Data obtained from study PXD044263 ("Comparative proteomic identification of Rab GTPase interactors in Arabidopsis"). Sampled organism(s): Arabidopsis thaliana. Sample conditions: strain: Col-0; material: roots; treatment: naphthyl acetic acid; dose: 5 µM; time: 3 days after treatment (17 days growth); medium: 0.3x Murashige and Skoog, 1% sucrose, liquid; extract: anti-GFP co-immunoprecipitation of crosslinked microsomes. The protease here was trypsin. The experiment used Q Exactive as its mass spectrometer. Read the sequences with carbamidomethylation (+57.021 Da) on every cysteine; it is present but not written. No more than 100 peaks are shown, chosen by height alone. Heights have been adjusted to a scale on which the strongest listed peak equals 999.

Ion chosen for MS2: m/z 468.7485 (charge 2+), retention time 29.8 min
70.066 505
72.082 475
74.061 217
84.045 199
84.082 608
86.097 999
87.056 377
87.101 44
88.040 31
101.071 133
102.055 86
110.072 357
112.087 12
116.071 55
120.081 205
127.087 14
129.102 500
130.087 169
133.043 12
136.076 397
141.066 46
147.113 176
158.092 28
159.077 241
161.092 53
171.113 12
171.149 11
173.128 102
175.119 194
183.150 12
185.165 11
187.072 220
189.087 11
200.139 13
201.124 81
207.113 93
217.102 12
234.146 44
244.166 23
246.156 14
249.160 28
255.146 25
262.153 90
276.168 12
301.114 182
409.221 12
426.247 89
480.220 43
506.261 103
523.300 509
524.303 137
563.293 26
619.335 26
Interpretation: DANIPPGPR (near certain)
PTMs: none
Molecular formula: C40H65N13O13
Precursor error: -0.0 ppm
Backbone bonds with an ion: 5 of 8
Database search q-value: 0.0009
Measured neutral mass: 935.482 Da
Peaks accounted for: 175.119 = y1 +R | 426.247 = y4 +PGP | 523.300 = y5 +P | 262.153 = y5^2+ | 187.072 = b2 +DA | 301.114 = b3 +N | 158.092 = y1-17 | 255.146 = y2-17 | 409.221 = y4-17 | 88.040 = a1 | 159.077 = a2 | 70.066 = imm P | 86.097 = imm L/I | 87.056 = imm N | 112.087 = imm R-17 | 87.101 = imm L/I 13C | 524.303 = y5 13C